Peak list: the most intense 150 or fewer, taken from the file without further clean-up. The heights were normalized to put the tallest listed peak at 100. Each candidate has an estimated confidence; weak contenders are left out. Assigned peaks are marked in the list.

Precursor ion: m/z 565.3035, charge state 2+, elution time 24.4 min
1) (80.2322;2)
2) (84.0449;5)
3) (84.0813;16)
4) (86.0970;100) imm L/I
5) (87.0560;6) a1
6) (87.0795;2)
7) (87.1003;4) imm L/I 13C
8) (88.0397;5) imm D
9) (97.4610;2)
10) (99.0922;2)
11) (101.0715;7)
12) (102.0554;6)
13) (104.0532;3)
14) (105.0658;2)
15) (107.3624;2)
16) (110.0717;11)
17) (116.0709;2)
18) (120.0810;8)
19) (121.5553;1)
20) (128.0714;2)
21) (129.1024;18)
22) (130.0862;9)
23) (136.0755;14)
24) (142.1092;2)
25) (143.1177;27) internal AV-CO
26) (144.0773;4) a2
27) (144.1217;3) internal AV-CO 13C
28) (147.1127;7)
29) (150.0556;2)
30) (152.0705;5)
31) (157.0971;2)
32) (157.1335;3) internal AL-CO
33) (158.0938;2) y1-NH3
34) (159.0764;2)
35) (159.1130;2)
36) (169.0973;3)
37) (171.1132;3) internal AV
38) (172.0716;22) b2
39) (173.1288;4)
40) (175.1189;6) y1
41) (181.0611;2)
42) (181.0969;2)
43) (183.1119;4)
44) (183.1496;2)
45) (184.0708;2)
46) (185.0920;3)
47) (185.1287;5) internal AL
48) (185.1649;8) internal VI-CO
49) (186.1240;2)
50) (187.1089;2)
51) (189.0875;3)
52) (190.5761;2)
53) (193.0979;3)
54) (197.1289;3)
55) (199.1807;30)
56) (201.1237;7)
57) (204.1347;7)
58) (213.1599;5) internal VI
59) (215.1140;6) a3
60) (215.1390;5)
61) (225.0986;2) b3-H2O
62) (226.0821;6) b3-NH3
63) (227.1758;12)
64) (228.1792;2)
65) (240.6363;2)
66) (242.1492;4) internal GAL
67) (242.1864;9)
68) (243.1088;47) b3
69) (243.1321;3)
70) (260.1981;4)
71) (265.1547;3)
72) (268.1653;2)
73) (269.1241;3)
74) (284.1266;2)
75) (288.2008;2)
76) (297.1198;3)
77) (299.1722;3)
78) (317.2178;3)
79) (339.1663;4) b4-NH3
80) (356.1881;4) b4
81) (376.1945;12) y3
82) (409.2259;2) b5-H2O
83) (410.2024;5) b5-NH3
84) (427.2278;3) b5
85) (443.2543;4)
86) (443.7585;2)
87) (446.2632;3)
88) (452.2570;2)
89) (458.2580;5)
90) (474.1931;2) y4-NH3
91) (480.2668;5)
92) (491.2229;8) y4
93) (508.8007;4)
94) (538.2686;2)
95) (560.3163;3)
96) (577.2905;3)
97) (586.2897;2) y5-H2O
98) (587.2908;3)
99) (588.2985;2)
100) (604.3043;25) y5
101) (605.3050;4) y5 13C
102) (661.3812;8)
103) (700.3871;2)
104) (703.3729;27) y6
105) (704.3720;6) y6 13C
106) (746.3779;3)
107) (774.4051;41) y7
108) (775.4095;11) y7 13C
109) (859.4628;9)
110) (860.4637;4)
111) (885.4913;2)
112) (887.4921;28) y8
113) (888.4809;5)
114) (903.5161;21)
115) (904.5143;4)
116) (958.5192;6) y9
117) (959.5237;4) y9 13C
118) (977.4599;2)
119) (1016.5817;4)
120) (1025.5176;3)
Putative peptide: NGALAVIDNSR (0.99)
PTMs: none | Formula: C46H80N16O17 | Theoretical neutral mass: 1128.5887 Da | Error: +3.3 ppm | Share of listed intensity explained: 55% | Cleavages seen: 8 of 10 | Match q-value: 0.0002 | From protein: Oxidoreductase, NAD-binding domain protein (ANACAC_02141, B0MFP2) | Precursor neutral mass: 1128.592 Da | Order taken from the database: N1-G2, N9-S10

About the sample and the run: The study covers Anaerostipes caccae and Pseudoramibacter alactolyticus. Experimental condition: material: cells; time: mid-exponential phase. Proteolysis: trypsin. Precursors were fragmented using HCD; instrument: Q Exactive.